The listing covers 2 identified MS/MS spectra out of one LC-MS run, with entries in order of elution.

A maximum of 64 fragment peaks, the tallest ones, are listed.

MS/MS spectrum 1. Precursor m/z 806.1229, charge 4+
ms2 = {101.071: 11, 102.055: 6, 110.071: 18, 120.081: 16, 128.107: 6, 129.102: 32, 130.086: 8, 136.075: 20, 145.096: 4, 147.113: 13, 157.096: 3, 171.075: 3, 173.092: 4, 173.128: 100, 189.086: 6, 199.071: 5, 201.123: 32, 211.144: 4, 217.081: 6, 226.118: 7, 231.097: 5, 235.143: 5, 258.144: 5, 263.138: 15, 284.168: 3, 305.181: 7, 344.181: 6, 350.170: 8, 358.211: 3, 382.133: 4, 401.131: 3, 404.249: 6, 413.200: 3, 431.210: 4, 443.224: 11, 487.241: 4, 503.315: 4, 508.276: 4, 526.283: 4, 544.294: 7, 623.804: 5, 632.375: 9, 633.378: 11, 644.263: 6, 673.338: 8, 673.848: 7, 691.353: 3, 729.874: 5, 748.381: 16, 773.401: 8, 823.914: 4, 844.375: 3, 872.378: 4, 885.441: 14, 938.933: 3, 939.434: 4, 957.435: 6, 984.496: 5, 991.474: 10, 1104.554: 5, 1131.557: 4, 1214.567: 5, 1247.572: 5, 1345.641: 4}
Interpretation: TVYVEHDIDGSEDDTSIVDFVHGTGEVGTK
Est. probability: 99%
Elemental formula: C138H209N35O54
Observed mass: 3220.462 Da
Fragment annotation:
173.128 a2
201.123 b2
129.102 y1-H2O
136.075 imm Y
110.071 imm H
120.081 imm F
748.381 y8
263.138 internal VY
885.441 y9
147.113 y1
443.224 y9(2+)
673.338 y13(2+)
130.086 y1-NH3
773.401 y15(2+)
305.181 y3
404.249 y4
189.086 internal TS
102.055 imm E
217.081 internal SE
623.804 y12(2+)
235.143 internal VY-CO
984.496 y10
199.071 internal SE-H2O
729.874 y14(2+)
258.144 y5-H2O(2+)
939.434 y18(2+) 13C
382.133 internal EHD
1131.557 y11
823.914 y16(2+)
844.375 b7
691.353 y7
171.075 internal TS-H2O
938.933 y18(2+)
157.096 internal VG

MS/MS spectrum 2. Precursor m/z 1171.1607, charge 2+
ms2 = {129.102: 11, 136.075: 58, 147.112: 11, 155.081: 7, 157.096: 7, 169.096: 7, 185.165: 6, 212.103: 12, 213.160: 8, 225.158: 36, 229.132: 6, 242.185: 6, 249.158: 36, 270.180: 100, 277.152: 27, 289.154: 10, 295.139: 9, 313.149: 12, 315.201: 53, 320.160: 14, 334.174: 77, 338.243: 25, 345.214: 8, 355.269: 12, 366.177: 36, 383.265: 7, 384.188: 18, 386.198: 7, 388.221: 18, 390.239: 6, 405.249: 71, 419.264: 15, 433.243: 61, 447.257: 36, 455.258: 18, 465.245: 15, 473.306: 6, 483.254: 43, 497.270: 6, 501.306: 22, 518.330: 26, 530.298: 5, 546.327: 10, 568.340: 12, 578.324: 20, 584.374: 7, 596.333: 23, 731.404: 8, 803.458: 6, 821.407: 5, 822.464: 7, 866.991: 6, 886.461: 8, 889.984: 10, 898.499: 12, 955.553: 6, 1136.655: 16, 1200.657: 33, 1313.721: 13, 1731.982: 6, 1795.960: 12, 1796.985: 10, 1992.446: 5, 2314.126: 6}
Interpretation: VGLYIPGGTAVLPSTALM[Oxidation]LGVPAK
Est. probability: 90%
Elemental formula: C108H181N25O30S
Observed mass: 2340.307 Da
Fragment annotation:
270.180 b3
334.174 internal GLY
405.249 a4
433.243 b4
136.075 imm Y
315.201 y3
483.254 internal PGGTAV
447.257 internal GLYI
1200.657 y12
518.330 a5
384.188 internal PGGTA
1136.655 y12-CH4SO
898.499 y19(2+)
212.103 internal PGG
313.149 internal PGGT
129.102 a2
147.112 y1
546.327 b5
889.984 y19-NH3(2+)
731.404 y7
157.096 b2
584.374 y6
1731.982 y19-CH4SO
242.185 a3
390.239 internal LYI

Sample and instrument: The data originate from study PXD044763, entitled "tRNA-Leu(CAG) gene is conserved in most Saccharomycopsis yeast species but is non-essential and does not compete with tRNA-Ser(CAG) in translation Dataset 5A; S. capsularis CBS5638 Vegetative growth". Source species: Saccharomycopsis capsularis. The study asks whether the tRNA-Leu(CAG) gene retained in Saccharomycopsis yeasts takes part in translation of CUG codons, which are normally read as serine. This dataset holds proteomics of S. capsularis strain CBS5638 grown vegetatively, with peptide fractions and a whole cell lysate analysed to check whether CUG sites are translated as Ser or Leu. Sample details: strain: CBS5638; material: cells; time: 3 days (vegetative growth); medium: YPD agar. Peptides were produced with trypsin as the protease. Spectra from Q Exactive, fragmentation method HCD.